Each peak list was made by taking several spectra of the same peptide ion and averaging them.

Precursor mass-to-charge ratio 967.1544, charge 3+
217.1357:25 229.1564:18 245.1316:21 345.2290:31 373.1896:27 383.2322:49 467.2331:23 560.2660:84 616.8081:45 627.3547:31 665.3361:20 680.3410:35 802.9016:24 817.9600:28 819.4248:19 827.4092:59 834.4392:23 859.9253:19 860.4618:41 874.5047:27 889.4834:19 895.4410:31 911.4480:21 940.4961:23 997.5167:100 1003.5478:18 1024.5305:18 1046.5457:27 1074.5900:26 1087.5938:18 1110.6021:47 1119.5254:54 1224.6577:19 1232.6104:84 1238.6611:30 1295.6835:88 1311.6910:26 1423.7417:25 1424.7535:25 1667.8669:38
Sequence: ADIRPAHNEDLPFQGGALGLFGYDLGR
Probability: 99%
Mods: none | Chemical formula: C130H195N37O39 | Share of listed intensity explained: 69% | Residues whose order the peaks leave open: A1-D10, G22-D24, L25-R27
Fragment annotation:
  997.5167 y9
  1295.6835 y13
  560.2660 b10^2
  1232.6104 b11
  827.4092 y7
  1119.5254 b10
  1110.6021 y10
  616.8081 b11^2
  1667.8669 y16
  680.3410 y6
  895.4410 b17^2
  345.2290 y3
  1238.6611 y12
  373.1896 int PFQ
  217.1357 int PF-CO
  1424.7535 y14 isotope
  1423.7417 y14
  802.9016 b14^2
  834.4392 y16^2
  940.4961 y8
  245.1316 int PF
  665.3361 b12^2
  859.9253 b16^2

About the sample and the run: Sample from Escherichia coli. Fragmentation = HCD.